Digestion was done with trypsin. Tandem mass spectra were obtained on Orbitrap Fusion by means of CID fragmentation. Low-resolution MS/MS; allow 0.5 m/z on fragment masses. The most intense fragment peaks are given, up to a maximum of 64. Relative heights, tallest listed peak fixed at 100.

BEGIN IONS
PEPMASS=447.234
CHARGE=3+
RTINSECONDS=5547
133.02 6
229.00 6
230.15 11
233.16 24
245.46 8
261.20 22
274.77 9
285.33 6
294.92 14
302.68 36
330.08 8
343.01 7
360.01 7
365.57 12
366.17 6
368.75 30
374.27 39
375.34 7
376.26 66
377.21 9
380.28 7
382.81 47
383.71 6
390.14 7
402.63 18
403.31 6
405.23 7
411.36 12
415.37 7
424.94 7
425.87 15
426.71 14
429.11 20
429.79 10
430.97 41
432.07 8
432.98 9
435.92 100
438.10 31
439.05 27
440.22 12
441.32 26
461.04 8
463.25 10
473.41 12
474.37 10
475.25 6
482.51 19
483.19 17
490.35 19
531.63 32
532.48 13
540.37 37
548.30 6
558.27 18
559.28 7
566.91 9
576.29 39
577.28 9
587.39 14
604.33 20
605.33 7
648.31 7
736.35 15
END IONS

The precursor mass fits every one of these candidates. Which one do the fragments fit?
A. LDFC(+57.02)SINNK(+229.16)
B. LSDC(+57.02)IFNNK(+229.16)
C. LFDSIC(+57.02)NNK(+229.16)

Pick C, LFDSIC(+57.02)NNK(+229.16). Number of matched b and y ions: 9 for A, 7 for B and 13 for C.

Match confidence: confident
Fragment assignments: a2 at 233.16; b2 at 261.20; y3²⁺ at 302.68; b6²⁺ at 368.75; y1 at 376.26; y1 iso1 at 377.21; y4²⁺ at 382.81; b7²⁺ at 425.87; parent-H2O³⁺ at 441.32; b4 at 463.25; b8²⁺ or y6²⁺ at 483.19; y2 at 490.35; y7²⁺ at 540.37; b5-H2O at 558.27; b5-H2O iso1 at 559.28; b5 at 576.29; b5 iso1 at 577.28; y3-NH3 at 587.39; y3 at 604.33; y3 iso1 at 605.33; b6 at 736.35